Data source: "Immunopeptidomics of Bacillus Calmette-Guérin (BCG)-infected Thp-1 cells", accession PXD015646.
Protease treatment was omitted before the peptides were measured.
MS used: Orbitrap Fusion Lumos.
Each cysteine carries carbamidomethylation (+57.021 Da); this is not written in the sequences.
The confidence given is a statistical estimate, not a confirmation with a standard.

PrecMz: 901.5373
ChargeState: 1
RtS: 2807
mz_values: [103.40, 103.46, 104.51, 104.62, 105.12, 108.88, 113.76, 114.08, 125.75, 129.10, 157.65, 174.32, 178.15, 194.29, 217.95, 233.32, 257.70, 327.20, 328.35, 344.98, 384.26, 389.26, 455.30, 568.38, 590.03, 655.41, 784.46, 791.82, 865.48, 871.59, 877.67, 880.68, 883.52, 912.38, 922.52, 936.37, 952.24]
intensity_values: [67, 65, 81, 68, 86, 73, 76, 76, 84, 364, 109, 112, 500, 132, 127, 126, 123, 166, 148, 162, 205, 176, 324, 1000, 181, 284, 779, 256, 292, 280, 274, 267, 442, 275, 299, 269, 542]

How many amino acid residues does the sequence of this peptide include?
Residues: 9.

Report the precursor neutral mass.
900.530 Da, found by subtracting 1.00728 from the m/z and multiplying the difference by 1.

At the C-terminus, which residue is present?
Valine, symbol V.

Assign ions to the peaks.
b4 at 384.26 | b5 at 455.30 | b6 at 568.38 | b7 at 655.41 | b8 at 784.46 | precursor-H2O at 883.52 | internal LAAA at 327.20

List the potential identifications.
KLAAAISEV, 0.95

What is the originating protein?
Calpastatin (CAST, P20810, Homo sapiens), residues 534 to 542.

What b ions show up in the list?
b4, b5, b6, b7 and b8.

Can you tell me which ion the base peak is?
mz=568.38; ion=b6; description=the first 6 residues (KLAAAI), charge 1+